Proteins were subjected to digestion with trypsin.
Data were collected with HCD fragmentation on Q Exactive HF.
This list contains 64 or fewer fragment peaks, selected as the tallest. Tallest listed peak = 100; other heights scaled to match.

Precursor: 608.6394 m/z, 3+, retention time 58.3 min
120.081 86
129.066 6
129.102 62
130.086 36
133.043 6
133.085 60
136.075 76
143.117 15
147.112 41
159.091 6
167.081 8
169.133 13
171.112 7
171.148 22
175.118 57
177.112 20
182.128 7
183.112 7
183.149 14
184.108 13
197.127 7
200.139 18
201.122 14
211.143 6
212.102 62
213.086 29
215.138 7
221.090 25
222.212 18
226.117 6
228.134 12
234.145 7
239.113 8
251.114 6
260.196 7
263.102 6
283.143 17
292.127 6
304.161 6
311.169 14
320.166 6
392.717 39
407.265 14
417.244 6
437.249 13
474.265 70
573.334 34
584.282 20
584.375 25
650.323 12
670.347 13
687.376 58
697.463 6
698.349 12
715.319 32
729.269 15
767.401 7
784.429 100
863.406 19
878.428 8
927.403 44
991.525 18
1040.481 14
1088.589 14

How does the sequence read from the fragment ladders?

The neutral mass is 1822.896 Da for the 3+ precursor at m/z 608.6394.

In the y series, reading runs from the C-terminus and begins at water plus a proton (19.018):
y1 175.118: +156.100 = R
y2 304.161: +129.043 = E
y3 417.244: +113.083 = L/I
y4 474.265: +57.021 = G
y5 573.334: +99.069 = V
y6 687.376: +114.042 = N
y7 784.429: +97.053 = P
Spacing between the final y ion and MH+: 1039.47 = a gap (residues unknown)

b ions in order from the N-terminus, measured from a proton (1.007):
b ion 437.249: +436.242 = a gap (residues unknown)
b ion 584.282: +147.033 = M(+15.99)
b ion 715.319: +131.037 = M
b ion 927.403: +212.084 = perhaps D + P (order unknown)
b ion 1040.481: +113.078 = L/I

Combined: [gap 436.242]M[Oxidation]M[gap 212.084]LPNVGLER. These steps give only the mass of each gap. L is written for L/I.

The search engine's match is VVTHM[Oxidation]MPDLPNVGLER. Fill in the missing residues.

VVTH weighs 436.243, for the gap of 436.242.
PD weighs 212.080, for the gap of 212.084.
Calculated mass 1822.907 Da; observed 1822.896 Da.

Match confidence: good
Other candidates: VVTHMM[Oxidation]PDLPNVGLER (speculative)
Assigned peaks for the first candidate: {"y1+": 175.12, "y2+": 304.16, "y3+": 417.24, "y4+": 474.27, "y5+": 573.33, "y6+": 687.38, "y7+": 784.43, "y7++": 392.72, "b4+": 437.25, "b5+": 584.28, "b6+": 715.32, "b8+": 927.40, "b9+": 1040.48, "y6-NH3+": 670.35, "y7-NH3+": 767.40, "b8-CH4SO+": 863.41, "a2+": 171.15, "internal PNV": 311.17}